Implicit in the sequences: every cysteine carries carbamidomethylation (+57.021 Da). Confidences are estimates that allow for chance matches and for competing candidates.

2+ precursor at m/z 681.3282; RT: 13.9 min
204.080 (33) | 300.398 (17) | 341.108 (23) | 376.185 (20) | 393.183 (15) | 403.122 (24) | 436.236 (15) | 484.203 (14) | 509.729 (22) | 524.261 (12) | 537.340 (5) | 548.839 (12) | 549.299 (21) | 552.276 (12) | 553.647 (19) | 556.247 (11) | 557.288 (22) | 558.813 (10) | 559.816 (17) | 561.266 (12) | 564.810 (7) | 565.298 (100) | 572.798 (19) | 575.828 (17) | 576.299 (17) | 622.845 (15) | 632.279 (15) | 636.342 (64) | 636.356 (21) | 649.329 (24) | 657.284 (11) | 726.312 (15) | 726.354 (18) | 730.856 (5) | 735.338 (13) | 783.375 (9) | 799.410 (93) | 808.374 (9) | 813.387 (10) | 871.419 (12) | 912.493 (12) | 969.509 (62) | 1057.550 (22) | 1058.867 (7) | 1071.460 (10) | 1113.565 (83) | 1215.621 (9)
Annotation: 565.298 [y5+]; 636.342 [y6+ +A]; 799.410 [y7+ +Y]; 912.493 [y8+ +I]; 969.509 [y9+ +G]; 1113.565 [y11+ +GS]; 557.288 [y11++]; 726.312 [b7+]; 649.329 [parent-CH4SO++]
Best hit: M[+15.9949]TGSGIYAPHSPK
Match confidence: very high
Other contenders: -
Formula: C59H92N16O19S
Monoisotopic mass: 1360.6445 Da
Explained intensity: 46%
Backbone bonds with an ion: 6 of 12
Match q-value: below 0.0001
Species: Bos taurus

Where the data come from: Taxonomy: Bos taurus. Protease for the digest: trypsin. MS used: timsTOF Pro.